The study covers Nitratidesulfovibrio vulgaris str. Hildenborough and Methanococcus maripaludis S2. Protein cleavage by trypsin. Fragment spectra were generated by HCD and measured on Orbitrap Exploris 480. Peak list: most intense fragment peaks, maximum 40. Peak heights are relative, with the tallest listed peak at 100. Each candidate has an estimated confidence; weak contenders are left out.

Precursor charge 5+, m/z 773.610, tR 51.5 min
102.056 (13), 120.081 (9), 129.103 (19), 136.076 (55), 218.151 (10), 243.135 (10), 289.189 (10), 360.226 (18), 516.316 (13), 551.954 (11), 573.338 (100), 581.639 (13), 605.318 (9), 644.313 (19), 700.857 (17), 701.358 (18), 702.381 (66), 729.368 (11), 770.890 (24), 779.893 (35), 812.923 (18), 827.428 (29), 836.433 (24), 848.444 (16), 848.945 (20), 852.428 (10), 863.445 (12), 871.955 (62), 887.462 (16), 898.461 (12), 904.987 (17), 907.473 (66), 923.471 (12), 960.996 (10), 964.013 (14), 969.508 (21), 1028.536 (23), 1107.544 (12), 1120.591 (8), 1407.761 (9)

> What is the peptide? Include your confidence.
VGHMGSAKEYQVLGTLAAIELAFKELGYNAEGGVAAAK (confidence 0.99)

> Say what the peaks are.
imm(E): 102.056
imm(F): 120.081
a2: 129.103
imm(Y): 136.076
y2: 218.151
internal IE: 243.135
y3: 289.189
y4: 360.226
y6: 516.316
y7: 573.338
b17+++: 581.639
b18+++: 605.318
b12++: 644.313
b13++: 700.857
b13++ iso1: 701.358
y8: 702.381
b14++: 729.368
b15-H2O++: 770.890
b15++: 779.893
y16++: 812.923
b16-H2O++: 827.428
b16++: 836.433
y17++: 848.444
y17++ iso1: 848.945
b17-NH3++: 863.445
b17++: 871.955
y10: 887.462
b18-H2O++: 898.461
y18++: 904.987
b18++: 907.473
y19-NH3++: 960.996
b19++: 964.013
y19++: 969.508
b20++: 1028.536
y12: 1107.544
b22++: 1120.591
b27++: 1407.761